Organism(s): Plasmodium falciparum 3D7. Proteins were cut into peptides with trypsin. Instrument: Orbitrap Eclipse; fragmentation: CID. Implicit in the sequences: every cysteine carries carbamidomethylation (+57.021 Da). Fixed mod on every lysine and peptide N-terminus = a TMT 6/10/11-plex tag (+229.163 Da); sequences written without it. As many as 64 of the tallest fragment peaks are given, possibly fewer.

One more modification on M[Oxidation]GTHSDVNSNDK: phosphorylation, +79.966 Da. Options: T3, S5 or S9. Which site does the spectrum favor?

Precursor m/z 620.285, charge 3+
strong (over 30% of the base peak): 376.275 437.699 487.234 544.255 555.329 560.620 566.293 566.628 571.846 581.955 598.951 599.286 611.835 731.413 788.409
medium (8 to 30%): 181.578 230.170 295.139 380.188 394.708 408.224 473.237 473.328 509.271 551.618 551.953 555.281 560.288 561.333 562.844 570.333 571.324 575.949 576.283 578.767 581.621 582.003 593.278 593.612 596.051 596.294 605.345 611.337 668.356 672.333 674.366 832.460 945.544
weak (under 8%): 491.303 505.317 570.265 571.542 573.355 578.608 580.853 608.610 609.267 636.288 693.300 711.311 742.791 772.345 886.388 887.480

b6++ at 437.699, b7++ at 487.234 and b8++ at 544.255 can be matched with the modification on S9, but not with it on S5. Fits S9, not T3: b6++ at 437.699, b7++ at 487.234 and b8++ at 544.255. The residue carrying it is S9: M[Oxidation]GTHSDVNS[Phospho]NDK.

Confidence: 0.99
Interpreted peaks: 230.17 [intact tag]; 376.28 [y1]; 380.19 [b5++]; 394.71 [y5-H3PO4++]; 437.70 [b6++]; 487.23 [b7++]; 491.30 [y2]; 544.26 [b8++]; 578.77 [b9-H3PO4++]; 598.95 [parent-CH4SO+++]; 599.29 [parent-CH4SO+++ iso1]; 605.35 [y3]; 672.33 [b4]; 674.37 [y4-H3PO4]; 693.30 [b11-H3PO4++]; 772.35 [y4]; 788.41 [y5-H3PO4]; 886.39 [y5]; 887.48 [y6-H3PO4]